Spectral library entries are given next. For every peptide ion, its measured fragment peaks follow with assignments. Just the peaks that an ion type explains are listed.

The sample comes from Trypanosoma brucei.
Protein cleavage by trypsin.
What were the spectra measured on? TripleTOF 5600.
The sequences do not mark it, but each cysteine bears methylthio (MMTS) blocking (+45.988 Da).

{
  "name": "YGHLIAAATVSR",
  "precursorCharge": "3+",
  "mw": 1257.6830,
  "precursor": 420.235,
  "peak_mz": [1258.689, 462.266, 726.395, 533.304, 361.220, 797.430, 262.152, 604.341, 586.329, 471.235, 584.319, 675.377, 358.150, 231.637, 627.360, 698.401, 769.435, 657.365, 898.481, 556.326, 267.157, 880.467, 515.294, 245.124, 136.078, 444.253, 490.273, 1020.592, 443.241, 175.119, 655.357, 143.082, 110.073, 308.174, 637.347, 173.094, 870.479, 338.190, 779.420],
  "y": [10000, 6113, 4461, 3362, 3347, 2627, 1956, 1367, 1309, 1234, 1097, 737, 736, 665, 662, 651, 598, 535, 531, 515, 443, 404, 387, 368, 326, 301, 257, 256, 215, 209, 197, 193, 180, 169, 145, 135, 135, 135, 135],
  "ann": ["parent", "y(4)", "b(7)", "y(5)", "y(3)", "b(8)", "y(2)", "y(6)", "y(6)-H2O", "b(4)", "b(5)", "y(7)", "b(3)", "y(4) 2+", "a(6)", "a(7)", "a(8)", "y(7)-H2O", "b(9)", "a(5)", "y(5) 2+", "b(9)-H2O", "y(5)-H2O", "y(2)-NH3", "immonium Y", "y(4)-H2O", "b(10)-H2O 2+", "y(10)-H2O", "a(4)", "y(1)", "b(6)", "internal-AA", "immonium H", "internal-GHL", "b(6)-H2O", "internal-AT", "a(9)", "y(7) 2+", "b(8)-H2O"]
}
Chance of being right: 99%